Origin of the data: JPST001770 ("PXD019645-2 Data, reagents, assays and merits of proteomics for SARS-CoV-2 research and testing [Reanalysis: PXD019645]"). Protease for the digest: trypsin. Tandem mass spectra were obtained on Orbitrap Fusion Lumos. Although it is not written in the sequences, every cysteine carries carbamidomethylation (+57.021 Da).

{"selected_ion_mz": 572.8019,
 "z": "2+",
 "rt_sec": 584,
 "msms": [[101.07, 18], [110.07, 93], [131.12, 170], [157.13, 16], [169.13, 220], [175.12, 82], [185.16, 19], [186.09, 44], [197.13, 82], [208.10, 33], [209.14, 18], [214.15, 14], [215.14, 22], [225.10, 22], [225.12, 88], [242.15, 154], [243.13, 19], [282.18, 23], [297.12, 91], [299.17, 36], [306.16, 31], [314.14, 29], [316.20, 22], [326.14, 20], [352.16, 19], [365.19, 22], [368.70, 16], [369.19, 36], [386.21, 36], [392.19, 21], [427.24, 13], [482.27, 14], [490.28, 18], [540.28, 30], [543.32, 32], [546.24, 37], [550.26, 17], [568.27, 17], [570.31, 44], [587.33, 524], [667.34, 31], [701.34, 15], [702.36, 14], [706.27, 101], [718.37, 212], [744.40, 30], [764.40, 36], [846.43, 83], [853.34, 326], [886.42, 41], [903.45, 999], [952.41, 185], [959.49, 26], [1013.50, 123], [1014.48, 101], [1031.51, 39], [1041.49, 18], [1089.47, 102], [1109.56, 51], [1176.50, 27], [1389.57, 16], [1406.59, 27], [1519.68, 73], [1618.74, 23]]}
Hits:
- LQGQMPALMR - secure
Mods: none | Molecular formula: C48H85N15O13S2 | Monoisotopic mass: 1143.5893 Da | Mass error: -0.0 ppm | Intensity explained: 52% | Backbone bonds with an ion: 8 of 9 | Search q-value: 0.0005
Peak labels: 175.12 [y1 +R]; 306.16 [y2 +M]; 490.28 [y4 +AL]; 587.33 [y5 +P]; 718.37 [y6 +M]; 846.43 [y7 +Q]; 903.45 [y8 +G]; 1031.51 [y9 +Q]; 242.15 [b2 +LQ]; 299.17 [b3 +G]; 570.31 [y5-NH3]; 701.34 [y6-NH3]; 886.42 [y8-NH3]; 1014.48 [y9-NH3]; 225.12 [b2-NH3]; 214.15 [a2]; 186.09 [int. QG]; 282.18 [int. PAL]; 314.14 [int. QGQ]; 101.07 [immonium Q]